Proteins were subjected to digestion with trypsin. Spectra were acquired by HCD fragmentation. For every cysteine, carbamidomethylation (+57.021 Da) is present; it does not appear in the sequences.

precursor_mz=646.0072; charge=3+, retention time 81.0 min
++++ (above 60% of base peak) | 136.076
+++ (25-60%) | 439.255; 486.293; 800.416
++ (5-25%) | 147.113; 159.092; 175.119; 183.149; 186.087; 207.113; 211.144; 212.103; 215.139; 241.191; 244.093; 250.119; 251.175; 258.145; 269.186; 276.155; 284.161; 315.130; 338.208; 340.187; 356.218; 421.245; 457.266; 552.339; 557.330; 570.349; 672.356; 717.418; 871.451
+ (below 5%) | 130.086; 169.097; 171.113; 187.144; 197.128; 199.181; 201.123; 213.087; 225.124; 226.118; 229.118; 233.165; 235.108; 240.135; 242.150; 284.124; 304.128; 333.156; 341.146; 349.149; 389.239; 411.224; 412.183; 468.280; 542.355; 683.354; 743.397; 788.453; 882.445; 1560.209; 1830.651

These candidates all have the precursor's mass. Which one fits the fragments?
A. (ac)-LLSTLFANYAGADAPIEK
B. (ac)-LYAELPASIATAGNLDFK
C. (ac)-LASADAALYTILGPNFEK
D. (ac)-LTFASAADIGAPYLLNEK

(ac)-LLSTLFANYAGADAPIEK (A).

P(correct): 99%
Peak labels:
- 130.086: y(1)-NH3
- 136.076: immonium Y
- 147.113: y(1)
- 169.097: internal-AP
- 183.149: internal-PI-CO
- 186.087: internal-AN
- 187.144: internal-TL-CO
- 197.128: internal-TL-H2O
- 201.123: internal-LS
- 207.113: internal-YA-CO
- 211.144: internal-PI
- 215.139: internal-TL
- 235.108: internal-YA
- 241.191: a(2)
- 244.093: internal-GAD
- 251.175: b(2)-H2O
- 258.145: y(2)-H2O
- 269.186: b(2)
- 276.155: y(2)
- 284.124: internal-DAP
- 315.130: internal-AGAD
- 333.156: internal-FAN
- 338.208: b(3)-H2O
- 340.187: internal-PIE
- 349.149: internal-ANY
- 356.218: b(3)
- 389.239: y(3)
- 411.224: internal-APIE
- 439.255: b(4)-H2O
- 457.266: b(4)
- 468.280: y(4)-H2O
- 486.293: y(4)
- 542.355: a(5)
- 552.339: b(5)-H2O
- 557.330: y(5)
- 570.349: b(5)
- 672.356: y(6)
- 717.418: b(6)
- 743.397: y(7)
- 788.453: b(7)
- 800.416: y(8)
- 871.451: y(9)
- 882.445: y(17)-NH3²⁺